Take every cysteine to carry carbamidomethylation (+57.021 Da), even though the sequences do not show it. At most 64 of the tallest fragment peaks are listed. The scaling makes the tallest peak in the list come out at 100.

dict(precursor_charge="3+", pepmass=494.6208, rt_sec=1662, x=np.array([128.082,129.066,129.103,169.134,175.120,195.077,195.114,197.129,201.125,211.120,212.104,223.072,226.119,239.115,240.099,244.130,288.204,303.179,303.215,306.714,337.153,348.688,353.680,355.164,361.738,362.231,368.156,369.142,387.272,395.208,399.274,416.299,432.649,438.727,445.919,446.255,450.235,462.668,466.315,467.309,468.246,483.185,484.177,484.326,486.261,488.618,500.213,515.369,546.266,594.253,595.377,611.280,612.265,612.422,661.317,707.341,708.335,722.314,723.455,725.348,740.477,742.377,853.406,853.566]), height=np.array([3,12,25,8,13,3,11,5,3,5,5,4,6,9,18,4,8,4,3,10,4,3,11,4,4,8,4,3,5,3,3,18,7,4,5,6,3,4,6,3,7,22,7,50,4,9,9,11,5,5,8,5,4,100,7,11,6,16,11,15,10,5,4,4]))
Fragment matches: 303.215 y2 | 416.299 y3 | 515.369 y4 | 612.422 y5 | 306.714 y5²⁺ | 740.477 y6 | 853.566 y7 | 742.377 b6 | 129.103 y1-H2O | 399.274 y3-NH3 | 723.455 y6-NH3 | 362.231 y6-NH3²⁺ | 239.115 b2-H2O | 240.099 b2-NH3 | 368.156 b3-H2O | 369.142 b3-NH3 | 483.185 b4-H2O | 611.280 b5-H2O | 612.265 b5-NH3 | 725.348 b6-NH3 | 853.406 b7-NH3 | 488.618 p-H2O³⁺ | 169.134 internal PV-CO | 197.129 internal PV | 226.119 internal QP | 244.130 internal DK | 466.315 internal PVLR | 486.261 internal EDKL
Shortlist:
  QQEDKLQPVLRK (99%)
Mods: none
Chemical formula: C64H112N20O20
Precursor mass error: +3.0 ppm
Intensity explained: 56%

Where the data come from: The analysed material came from Homo sapiens. The enzyme used for digestion was trypsin. Fragmentation was carried out by HCD.